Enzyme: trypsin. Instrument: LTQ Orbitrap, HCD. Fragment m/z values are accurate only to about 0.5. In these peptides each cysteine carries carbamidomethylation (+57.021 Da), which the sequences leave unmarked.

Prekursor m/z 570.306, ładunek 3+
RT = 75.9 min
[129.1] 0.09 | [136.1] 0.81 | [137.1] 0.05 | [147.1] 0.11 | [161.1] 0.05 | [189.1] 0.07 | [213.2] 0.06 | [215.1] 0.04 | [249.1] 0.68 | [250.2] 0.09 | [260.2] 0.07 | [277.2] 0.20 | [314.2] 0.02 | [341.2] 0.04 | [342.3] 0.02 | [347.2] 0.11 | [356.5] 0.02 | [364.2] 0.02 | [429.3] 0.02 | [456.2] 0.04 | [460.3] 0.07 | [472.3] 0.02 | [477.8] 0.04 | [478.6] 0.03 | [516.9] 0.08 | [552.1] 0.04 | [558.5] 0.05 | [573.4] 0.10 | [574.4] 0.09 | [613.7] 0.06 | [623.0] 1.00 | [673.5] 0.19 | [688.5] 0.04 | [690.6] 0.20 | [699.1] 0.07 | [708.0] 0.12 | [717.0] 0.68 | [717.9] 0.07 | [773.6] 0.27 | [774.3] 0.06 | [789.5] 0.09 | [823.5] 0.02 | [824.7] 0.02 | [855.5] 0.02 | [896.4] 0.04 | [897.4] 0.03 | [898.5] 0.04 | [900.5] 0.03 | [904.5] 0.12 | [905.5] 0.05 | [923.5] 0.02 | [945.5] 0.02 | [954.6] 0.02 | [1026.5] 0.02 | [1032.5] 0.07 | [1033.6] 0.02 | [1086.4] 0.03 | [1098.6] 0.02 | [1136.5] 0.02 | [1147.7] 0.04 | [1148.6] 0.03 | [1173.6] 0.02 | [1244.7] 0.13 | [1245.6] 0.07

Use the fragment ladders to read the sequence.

A precursor at m/z 570.306 with charge 3+ means a neutral mass of 1707.896 Da.

y fragments, read from the C-terminus, starting with one water and one proton (19.018):
y1 147.1: +128.1 = K/Q
y2 260.2: +113.1 = L/I
y3 347.2: +87.0 = S
y4 460.3: +113.1 = L/I
y5 573.4: +113.1 = L/I
y6 688.5: +115.1 = D
y7 789.5: +101.0 = T
y8 904.5: +115.0 = D
y9 1032.5: +128.0 = K/Q
y10 1147.7: +115.2 = D
y11 1244.7: +97.0 = P
Interval from the last y ion to the full peptide (MH+): 464.2 = an unassigned stretch

b series from the N-terminal end, starting value H+ (1.007):
b2 277.2: +276.2 = a gap that may be E + F, or E + M(+15.99), or L/I + Y (this step gives no order)
b3 364.2: +87.0 = S
b 1136.5: +772.3 = an unassigned stretch

Across the two ladders, b 364.2 to the complement of y 1244.7: 101.0 = T

Putting the steps together: (276.2 Da)STPD(K/Q)DTDLLSL(K/Q). This is not a full sequence. I and L are not distinguished.

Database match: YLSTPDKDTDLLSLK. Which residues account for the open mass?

YL weighs 276.147, for the gap of 276.2.
Whole peptide: calculated 1707.893 Da, measured 1707.896.

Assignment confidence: 0.99
Annotation: 623.0: y11++, 136.1: immonium Y, 717.0: y13++, 249.1: a2, 773.6: y14++, 277.2: b2, 1244.7: y11, 708.0: y13-H2O++, 904.5: y8, 347.2: y3, 147.1: y1, 573.4: y5, 129.1: y1-H2O, 789.5: y7, 516.9: y9++, 460.3: y4, 1032.5: y9, 1245.6: y11 M+1, 260.2: y2, 905.5: y8 M+1, 688.5: y6, 1147.7: y10, 1148.6: y10 M+1, 364.2: b3, 1033.6: y9 M+1, 1136.5: b10